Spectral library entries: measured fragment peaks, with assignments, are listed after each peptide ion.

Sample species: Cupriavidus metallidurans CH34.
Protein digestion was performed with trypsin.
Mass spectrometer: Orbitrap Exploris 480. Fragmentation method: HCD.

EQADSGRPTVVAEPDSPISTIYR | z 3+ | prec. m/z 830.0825
175.119,97 [y1];
183.149,102;
185.092,99 [int SP];
201.088,78 [int AE];
213.087,241 [int PD];
240.098,313 [b2-H2O];
258.107,128 [b2];
300.119,199 [int PDS];
311.134,100 [b3-H2O];
552.314,74 [y4];
574.802,137 [y10 2+];
639.346,308 [y5];
752.430,139 [y6];
849.482,495 [y7];
883.461,68;
897.470,73;
924.411,92 [b9-H2O];
936.512,602 [y8];
1023.037,76 [y19 2+];
1023.494,325 [b10-H2O];
1024.041,78;
1024.478,148 [b10-NH3];
1041.493,96 [b10];
1051.539,229 [y9];
1083.541,97;
1116.068,169 [y21 2+];
1122.557,108 [b11-H2O];
1140.569,76 [b11];
1148.594,1000 [y10];
1183.602,70 [a12];
1193.583,74 [b12-H2O];
1211.609,128 [b12];
1277.633,106 [y11];
1278.656,84;
1294.632,73;
1312.637,189;
1313.676,97;
1322.632,116 [b13-H2O];
1340.643,358 [b13];
1348.682,145 [y12]
Posterior probability: 99%

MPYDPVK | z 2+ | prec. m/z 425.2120
104.053,1000 [imm M];
110.071,40;
120.081,307;
129.102,171 [y1-H2O];
130.086,150 [y1-NH3];
136.075,99 [imm Y];
147.113,344 [y1];
169.134,141 [int PV-CO];
175.119,109;
181.098,28;
191.118,25;
197.128,110 [int PV];
199.108,175;
201.105,47 [a2];
207.112,40;
215.139,24;
227.102,94;
233.128,87 [int PY-CO];
246.181,61 [y2];
261.123,37 [int PY];
312.158,31 [int DPV];
343.234,726 [y3];
359.692,269 [y6 2+];
375.718,23;
376.150,426 [int PYD];
402.245,38;
458.259,129 [y4];
461.247,61;
473.203,75 [int PYDP];
507.191,67 [b4];
515.328,40;
544.278,34;
572.270,50 [int PYDPV];
616.377,49;
621.322,200 [y5];
624.309,296;
703.414,63;
718.376,450 [y6];
735.342,35;
753.352,281
Posterior probability: 99%

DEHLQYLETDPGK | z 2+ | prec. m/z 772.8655
183.149,178;
189.086,74;
199.071,136;
204.134,219 [y2];
211.144,73;
217.082,130 [a2];
244.093,99;
245.077,351 [b2];
301.187,1000 [y3];
311.135,458;
314.098,224;
317.218,70;
332.108,253;
356.109,88;
364.126,93 [b3-H2O];
373.135,107;
380.157,75;
382.135,504 [b3];
392.146,71;
409.135,58;
426.162,727;
489.268,69;
495.220,176 [b4];
527.209,90;
555.204,262;
572.280,89;
623.279,203 [b5];
689.345,70;
759.389,85 [y7];
786.339,177 [b6];
899.422,93 [b7];
922.453,86 [y8];
932.428,106;
933.423,140;
1046.496,60;
1050.501,71 [y9];
1142.558,166;
1143.555,219;
1163.602,91 [y10];
1244.522,119
Posterior probability: 99%